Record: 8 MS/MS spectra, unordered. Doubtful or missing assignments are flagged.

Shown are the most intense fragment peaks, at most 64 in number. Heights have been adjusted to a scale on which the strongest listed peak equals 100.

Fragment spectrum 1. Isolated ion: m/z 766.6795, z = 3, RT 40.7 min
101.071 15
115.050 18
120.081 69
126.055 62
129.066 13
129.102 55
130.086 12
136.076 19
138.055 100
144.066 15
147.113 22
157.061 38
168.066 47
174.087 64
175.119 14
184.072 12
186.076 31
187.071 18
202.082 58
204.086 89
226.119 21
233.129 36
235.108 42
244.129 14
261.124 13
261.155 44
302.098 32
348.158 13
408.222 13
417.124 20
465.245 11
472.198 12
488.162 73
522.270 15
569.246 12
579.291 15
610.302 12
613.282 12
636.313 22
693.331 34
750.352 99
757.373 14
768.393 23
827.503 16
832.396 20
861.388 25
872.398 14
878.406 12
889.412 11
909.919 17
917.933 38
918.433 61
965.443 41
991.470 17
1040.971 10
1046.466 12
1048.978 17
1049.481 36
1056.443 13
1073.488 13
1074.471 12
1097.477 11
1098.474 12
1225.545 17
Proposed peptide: NSN[Deamidated]FGNNRPAPYSQGGGGGGFNK
How sure: fairly high
Precursor mass error: -1.9 ppm; Protein: Heterogeneous nuclear ribonucleoprotein 87F (Hrb87F, P48810); Protein's organism: Drosophila melanogaster
What each peak is:
101.071 15 Q immonium
115.050 18 GG internal
120.081 69 F immonium
126.055 62 unassigned
129.066 13 unassigned
129.102 55 y1-H2O
130.086 12 y1-NH3
136.076 19 Y immonium
138.055 100 unassigned
144.066 15 unassigned
147.113 22 y1
157.061 38 unassigned
168.066 47 unassigned
174.087 64 a2
175.119 14 unassigned
184.072 12 b2-H2O
186.076 31 unassigned
187.071 18 unassigned
202.082 58 b2
204.086 89 unassigned
226.119 21 unassigned
233.129 36 y4++
235.108 42 unassigned
244.129 14 y2-NH3
261.124 13 PY internal
261.155 44 y2
302.098 32 unassigned
348.158 13 PYS internal
408.222 13 y3
417.124 20 unassigned
465.245 11 y4
472.198 12 unassigned
488.162 73 unassigned
522.270 15 y5
569.246 12 unassigned
579.291 15 y6
610.302 12 unassigned
613.282 12 y13++
636.313 22 y7
693.331 34 y8
750.352 99 y9
757.373 14 unassigned
768.393 23 unassigned
827.503 16 unassigned
832.396 20 y17++
861.388 25 y10-NH3
872.398 14 unassigned
878.406 12 y10
889.412 11 y18++
909.919 17 unassigned
917.933 38 y19++
918.433 61 y19++ isotope
965.443 41 y11
991.470 17 y20++
1040.971 10 unassigned
1046.466 12 unassigned
1048.978 17 y21++
1049.481 36 y21++ isotope
1056.443 13 b10-NH3
1073.488 13 b10
1074.471 12 unassigned
1097.477 11 unassigned
1098.474 12 unassigned
1225.545 17 y13

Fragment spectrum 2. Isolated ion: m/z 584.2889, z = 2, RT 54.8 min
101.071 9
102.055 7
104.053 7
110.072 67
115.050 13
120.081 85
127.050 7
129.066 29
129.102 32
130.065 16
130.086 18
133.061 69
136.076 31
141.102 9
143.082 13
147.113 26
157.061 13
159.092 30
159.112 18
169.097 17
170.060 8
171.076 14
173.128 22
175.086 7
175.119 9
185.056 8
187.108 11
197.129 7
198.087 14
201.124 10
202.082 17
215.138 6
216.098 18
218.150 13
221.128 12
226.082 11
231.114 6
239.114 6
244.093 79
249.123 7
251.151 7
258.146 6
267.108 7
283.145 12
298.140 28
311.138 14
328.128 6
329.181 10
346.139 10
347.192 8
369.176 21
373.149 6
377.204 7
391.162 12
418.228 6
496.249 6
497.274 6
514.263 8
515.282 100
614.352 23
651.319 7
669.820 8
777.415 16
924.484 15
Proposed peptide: N[Deamidated]QFYVPAEAK
How sure: fairly high
Also possible: NQ[Deamidated]FYVPAEAK [very low]
Positional isomers that this scan does not fully resolve.
Precursor mass error: +2.1 ppm; Protein: Large ribosomal subunit protein uL30 (RpL7, P32100); Protein's organism: Drosophila melanogaster
What each peak is (first sequence):
101.071 9 Q immonium
102.055 7 E immonium
104.053 7 unassigned
110.072 67 unassigned
115.050 13 unassigned
120.081 85 F immonium
127.050 7 unassigned
129.066 29 unassigned
129.102 32 y1-H2O
130.065 16 unassigned
130.086 18 y1-NH3
133.061 69 unassigned
136.076 31 Y immonium
141.102 9 PA-CO internal
143.082 13 unassigned
147.113 26 y1
157.061 13 unassigned
159.092 30 unassigned
159.112 18 unassigned
169.097 17 PA internal
170.060 8 unassigned
171.076 14 unassigned
173.128 22 unassigned
175.086 7 unassigned
175.119 9 unassigned
185.056 8 unassigned
187.108 11 unassigned
197.129 7 VP internal
198.087 14 unassigned
201.124 10 y2-NH3
202.082 17 unassigned
215.138 6 unassigned
216.098 18 a2
218.150 13 y2
221.128 12 unassigned
226.082 11 b2-H2O
231.114 6 unassigned
239.114 6 unassigned
244.093 79 b2
249.123 7 unassigned
251.151 7 unassigned
258.146 6 y5++
267.108 7 unassigned
283.145 12 FY-CO internal
298.140 28 PAE internal
311.138 14 FY internal
328.128 6 unassigned
329.181 10 y3-H2O
346.139 10 unassigned
347.192 8 y3
369.176 21 PAEA internal
373.149 6 b3-H2O
377.204 7 unassigned
391.162 12 b3
418.228 6 y4
496.249 6 unassigned
497.274 6 y5-H2O
514.263 8 unassigned
515.282 100 y5
614.352 23 y6
651.319 7 unassigned
669.820 8 unassigned
777.415 16 y7
924.484 15 y8

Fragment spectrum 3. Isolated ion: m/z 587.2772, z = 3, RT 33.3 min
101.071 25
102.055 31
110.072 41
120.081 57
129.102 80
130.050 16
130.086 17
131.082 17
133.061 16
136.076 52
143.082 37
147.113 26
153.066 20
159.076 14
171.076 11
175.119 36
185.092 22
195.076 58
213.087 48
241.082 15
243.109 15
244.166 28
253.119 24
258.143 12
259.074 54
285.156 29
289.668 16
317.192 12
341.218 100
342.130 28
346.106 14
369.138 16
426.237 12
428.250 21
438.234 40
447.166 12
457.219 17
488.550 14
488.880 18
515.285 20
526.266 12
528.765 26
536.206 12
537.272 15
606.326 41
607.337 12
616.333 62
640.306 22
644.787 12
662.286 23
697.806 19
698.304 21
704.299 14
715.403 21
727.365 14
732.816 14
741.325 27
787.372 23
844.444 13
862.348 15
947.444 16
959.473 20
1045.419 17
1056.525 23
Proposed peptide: KEPT[Phospho]PAPDEVTSSPPK
How sure: fairly high
Precursor mass error: +1.2 ppm; Protein: Recombination repair protein 1 (Rrp1, P27864); Protein's organism: Drosophila melanogaster
What each peak is:
101.071 25 unassigned
102.055 31 E immonium
110.072 41 unassigned
120.081 57 unassigned
129.102 80 y1-H2O
130.050 16 unassigned
130.086 17 y1-NH3
131.082 17 unassigned
133.061 16 unassigned
136.076 52 unassigned
143.082 37 unassigned
147.113 26 y1
153.066 20 unassigned
159.076 14 unassigned
171.076 11 unassigned
175.119 36 unassigned
185.092 22 unassigned
195.076 58 unassigned
213.087 48 unassigned
241.082 15 unassigned
243.109 15 unassigned
244.166 28 y2
253.119 24 unassigned
258.143 12 b2
259.074 54 unassigned
285.156 29 unassigned
289.668 16 unassigned
317.192 12 unassigned
341.218 100 y3
342.130 28 PDE internal
346.106 14 unassigned
369.138 16 unassigned
426.237 12 unassigned
428.250 21 y4
438.234 40 b4-H3PO4
447.166 12 PT[Phospho]PA internal
457.219 17 unassigned
488.550 14 unassigned
488.880 18 unassigned
515.285 20 y5
526.266 12 unassigned
528.765 26 y10++
536.206 12 b4
537.272 15 unassigned
606.326 41 b6-H3PO4
607.337 12 unassigned
616.333 62 y6
640.306 22 unassigned
644.787 12 unassigned
662.286 23 unassigned
697.806 19 unassigned
698.304 21 unassigned
704.299 14 b6
715.403 21 y7
727.365 14 unassigned
732.816 14 unassigned
741.325 27 unassigned
787.372 23 unassigned
844.444 13 y8
862.348 15 unassigned
947.444 16 b9-H3PO4
959.473 20 y9
1045.419 17 b9
1056.525 23 y10

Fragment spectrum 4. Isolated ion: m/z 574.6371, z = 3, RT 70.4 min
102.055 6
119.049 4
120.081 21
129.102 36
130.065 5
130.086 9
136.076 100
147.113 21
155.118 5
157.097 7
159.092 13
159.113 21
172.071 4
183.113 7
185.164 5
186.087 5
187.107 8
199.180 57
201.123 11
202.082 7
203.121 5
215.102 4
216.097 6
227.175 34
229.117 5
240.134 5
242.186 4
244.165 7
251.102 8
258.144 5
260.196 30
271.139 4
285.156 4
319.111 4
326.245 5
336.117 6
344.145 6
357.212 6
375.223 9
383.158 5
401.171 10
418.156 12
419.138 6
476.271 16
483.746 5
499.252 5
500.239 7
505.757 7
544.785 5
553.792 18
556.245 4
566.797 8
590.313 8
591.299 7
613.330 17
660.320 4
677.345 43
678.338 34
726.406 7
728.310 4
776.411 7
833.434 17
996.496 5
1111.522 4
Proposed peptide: LIVGN[Deamidated]LDYGVSNTDIK
How sure: fairly high
Precursor mass error: +0.7 ppm; Protein: LD24793p (Ref1, Q9V3E7); Protein's organism: Drosophila melanogaster
What each peak is:
102.055 6 unassigned
119.049 4 unassigned
120.081 21 unassigned
129.102 36 y1-H2O
130.065 5 unassigned
130.086 9 y1-NH3
136.076 100 Y immonium
147.113 21 y1
155.118 5 unassigned
157.097 7 VG internal
159.092 13 unassigned
159.113 21 VS-CO internal
172.071 4 unassigned
183.113 7 unassigned
185.164 5 unassigned
186.087 5 unassigned
187.107 8 VS internal
199.180 57 a2
201.123 11 N[Deamidated]L-CO internal
202.082 7 SN internal
203.121 5 unassigned
215.102 4 unassigned
216.097 6 NT internal
227.175 34 b2
229.117 5 N[Deamidated]L internal
240.134 5 unassigned
242.186 4 y2-H2O
244.165 7 unassigned
251.102 8 unassigned
258.144 5 unassigned
260.196 30 y2
271.139 4 unassigned
285.156 4 unassigned
319.111 4 unassigned
326.245 5 b3
336.117 6 DYG internal
344.145 6 N[Deamidated]LD internal
357.212 6 y3-H2O
375.223 9 y3
383.158 5 unassigned
401.171 10 unassigned
418.156 12 SNTD internal
419.138 6 unassigned
476.271 16 y4
483.746 5 unassigned
499.252 5 unassigned
500.239 7 unassigned
505.757 7 unassigned
544.785 5 unassigned
553.792 18 unassigned
556.245 4 unassigned
566.797 8 unassigned
590.313 8 y5
591.299 7 unassigned
613.330 17 unassigned
660.320 4 y6-NH3
677.345 43 y6
678.338 34 unassigned
726.406 7 b7
728.310 4 unassigned
776.411 7 y7
833.434 17 y8
996.496 5 y9
1111.522 4 y10

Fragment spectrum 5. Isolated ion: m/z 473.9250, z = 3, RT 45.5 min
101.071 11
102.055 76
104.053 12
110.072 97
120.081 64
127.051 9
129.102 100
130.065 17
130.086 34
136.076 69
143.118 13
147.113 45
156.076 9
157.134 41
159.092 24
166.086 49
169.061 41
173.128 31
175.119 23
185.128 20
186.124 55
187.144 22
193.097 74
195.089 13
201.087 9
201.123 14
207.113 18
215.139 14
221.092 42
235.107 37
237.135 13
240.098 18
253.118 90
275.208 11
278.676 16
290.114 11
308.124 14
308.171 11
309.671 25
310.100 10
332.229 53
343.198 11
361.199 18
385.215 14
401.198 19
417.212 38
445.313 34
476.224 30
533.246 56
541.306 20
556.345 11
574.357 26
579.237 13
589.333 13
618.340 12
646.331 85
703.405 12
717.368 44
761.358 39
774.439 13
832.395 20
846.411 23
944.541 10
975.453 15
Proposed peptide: AN[Ammonia-loss]AVHGLAEEIGKK
How sure: medium
What each peak is:
101.071 11 unassigned
102.055 76 E immonium
104.053 12 unassigned
110.072 97 H immonium
120.081 64 unassigned
127.051 9 unassigned
129.102 100 y1-H2O
130.065 17 unassigned
130.086 34 y1-NH3
136.076 69 unassigned
143.118 13 unassigned
147.113 45 y1
156.076 9 unassigned
157.134 41 unassigned
159.092 24 unassigned
166.086 49 unassigned
169.061 41 b2
173.128 31 unassigned
175.119 23 unassigned
185.128 20 unassigned
186.124 55 unassigned
187.144 22 unassigned
193.097 74 unassigned
195.089 13 unassigned
201.087 9 unassigned
201.123 14 unassigned
207.113 18 unassigned
215.139 14 unassigned
221.092 42 unassigned
235.107 37 unassigned
237.135 13 unassigned
240.098 18 b3
253.118 90 unassigned
275.208 11 y2
278.676 16 y5-H2O++
290.114 11 unassigned
308.124 14 unassigned
308.171 11 AVH internal
309.671 25 unassigned
310.100 10 unassigned
332.229 53 y3
343.198 11 y6-H2O++
361.199 18 unassigned
385.215 14 unassigned
401.198 19 unassigned
417.212 38 unassigned
445.313 34 y4
476.224 30 b5
533.246 56 b6
541.306 20 y10++
556.345 11 y5-H2O
574.357 26 y5
579.237 13 unassigned
589.333 13 unassigned
618.340 12 a7
646.331 85 b7
703.405 12 y6
717.368 44 b8
761.358 39 unassigned
774.439 13 y7
832.395 20 unassigned
846.411 23 b9
944.541 10 y9
975.453 15 b10

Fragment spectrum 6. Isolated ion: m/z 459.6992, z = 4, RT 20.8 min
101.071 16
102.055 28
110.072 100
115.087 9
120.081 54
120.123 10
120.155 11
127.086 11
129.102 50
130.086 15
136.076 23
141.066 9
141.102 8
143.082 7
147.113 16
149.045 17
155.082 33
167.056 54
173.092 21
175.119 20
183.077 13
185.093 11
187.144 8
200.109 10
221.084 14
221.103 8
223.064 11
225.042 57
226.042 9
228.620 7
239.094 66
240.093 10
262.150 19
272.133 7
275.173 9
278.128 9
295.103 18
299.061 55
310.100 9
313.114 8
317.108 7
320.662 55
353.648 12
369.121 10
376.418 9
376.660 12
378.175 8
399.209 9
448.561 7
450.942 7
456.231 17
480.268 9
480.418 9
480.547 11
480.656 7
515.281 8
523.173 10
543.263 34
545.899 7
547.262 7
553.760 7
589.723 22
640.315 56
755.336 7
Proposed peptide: EANEHTN[Deamidated]HFDPSGHSR
How sure: low
Also possible: EAN[Deamidated]EHTNHFDPSGHSR [low]; EANEHTNHFDPSGHSR with an M+1 precursor [very low]
Either deamidation, or the instrument picked a heavier isotope.
Protein: RH17958p (p8, Q9VKC5); Protein's organism: Drosophila melanogaster
What each peak is (first sequence):
101.071 16 unassigned
102.055 28 a1
110.072 100 H immonium
115.087 9 unassigned
120.081 54 F immonium
120.123 10 unassigned
120.155 11 unassigned
127.086 11 unassigned
129.102 50 unassigned
130.086 15 unassigned
136.076 23 unassigned
141.066 9 unassigned
141.102 8 unassigned
143.082 7 unassigned
147.113 16 unassigned
149.045 17 unassigned
155.082 33 unassigned
167.056 54 unassigned
173.092 21 a2
175.119 20 y1
183.077 13 b2-H2O
185.093 11 PS internal
187.144 8 unassigned
200.109 10 y3++
221.084 14 unassigned
221.103 8 unassigned
223.064 11 unassigned
225.042 57 unassigned
226.042 9 unassigned
228.620 7 y4++
239.094 66 unassigned
240.093 10 unassigned
262.150 19 y2
272.133 7 y5++
275.173 9 unassigned
278.128 9 unassigned
295.103 18 unassigned
299.061 55 unassigned
310.100 9 unassigned
313.114 8 unassigned
317.108 7 unassigned
320.662 55 y6++
353.648 12 unassigned
369.121 10 unassigned
376.418 9 unassigned
376.660 12 unassigned
378.175 8 y7++
399.209 9 y3
448.561 7 unassigned
450.942 7 unassigned
456.231 17 y4
480.268 9 unassigned
480.418 9 unassigned
480.547 11 unassigned
480.656 7 unassigned
515.281 8 unassigned
523.173 10 unassigned
543.263 34 y5
545.899 7 y14+++
547.262 7 unassigned
553.760 7 unassigned
589.723 22 b10-H2O++
640.315 56 y6
755.336 7 y7

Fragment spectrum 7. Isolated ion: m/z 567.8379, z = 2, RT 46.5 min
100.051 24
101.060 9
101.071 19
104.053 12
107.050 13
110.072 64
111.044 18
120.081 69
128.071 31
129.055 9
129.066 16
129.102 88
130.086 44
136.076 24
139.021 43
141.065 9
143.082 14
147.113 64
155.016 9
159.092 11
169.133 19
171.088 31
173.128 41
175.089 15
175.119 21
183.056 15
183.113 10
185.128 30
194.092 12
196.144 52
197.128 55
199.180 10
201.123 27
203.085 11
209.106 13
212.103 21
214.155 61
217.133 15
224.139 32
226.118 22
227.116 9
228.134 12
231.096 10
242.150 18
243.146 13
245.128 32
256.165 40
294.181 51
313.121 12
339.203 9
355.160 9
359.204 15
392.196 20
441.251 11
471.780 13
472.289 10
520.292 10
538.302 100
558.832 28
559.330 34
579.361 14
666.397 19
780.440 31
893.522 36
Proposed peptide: QLLNKPFFK
How sure: high
Precursor mass error: +1.3 ppm
What each peak is:
100.051 24 unassigned
101.060 9 unassigned
101.071 19 a1
104.053 12 unassigned
107.050 13 unassigned
110.072 64 unassigned
111.044 18 unassigned
120.081 69 F immonium
128.071 31 unassigned
129.055 9 unassigned
129.066 16 unassigned
129.102 88 y1-H2O
130.086 44 y1-NH3
136.076 24 unassigned
139.021 43 unassigned
141.065 9 unassigned
143.082 14 unassigned
147.113 64 y1
155.016 9 unassigned
159.092 11 unassigned
169.133 19 unassigned
171.088 31 unassigned
173.128 41 unassigned
175.089 15 unassigned
175.119 21 unassigned
183.056 15 unassigned
183.113 10 unassigned
185.128 30 unassigned
194.092 12 unassigned
196.144 52 unassigned
197.128 55 unassigned
199.180 10 unassigned
201.123 27 unassigned
203.085 11 unassigned
209.106 13 unassigned
212.103 21 unassigned
214.155 61 a2
217.133 15 unassigned
224.139 32 b2-H2O
226.118 22 unassigned
227.116 9 unassigned
228.134 12 unassigned
231.096 10 unassigned
242.150 18 b2
243.146 13 unassigned
245.128 32 unassigned
256.165 40 unassigned
294.181 51 y2
313.121 12 unassigned
339.203 9 b6-NH3++
355.160 9 unassigned
359.204 15 unassigned
392.196 20 PFF internal
441.251 11 y3
471.780 13 unassigned
472.289 10 unassigned
520.292 10 y4-H2O
538.302 100 y4
558.832 28 p-H2O++
559.330 34 p-NH3++
579.361 14 b5-H2O
666.397 19 y5
780.440 31 y6
893.522 36 y7

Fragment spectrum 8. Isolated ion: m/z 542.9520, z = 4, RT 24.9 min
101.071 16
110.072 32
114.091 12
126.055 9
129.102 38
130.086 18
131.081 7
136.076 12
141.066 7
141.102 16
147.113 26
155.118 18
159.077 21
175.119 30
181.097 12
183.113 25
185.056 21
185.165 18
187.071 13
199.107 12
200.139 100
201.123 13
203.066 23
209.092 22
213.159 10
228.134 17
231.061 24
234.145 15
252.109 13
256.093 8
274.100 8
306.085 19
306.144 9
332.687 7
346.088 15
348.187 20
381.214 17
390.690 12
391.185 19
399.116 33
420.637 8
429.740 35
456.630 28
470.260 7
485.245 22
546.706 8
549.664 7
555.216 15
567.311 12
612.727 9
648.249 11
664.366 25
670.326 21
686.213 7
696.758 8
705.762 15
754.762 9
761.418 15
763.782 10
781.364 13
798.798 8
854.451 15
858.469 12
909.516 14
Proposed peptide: no peptide assigned

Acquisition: Organism(s): Drosophila melanogaster. The proteins had been digested by trypsin. MS2 spectra: HCD, acquired on Q Exactive.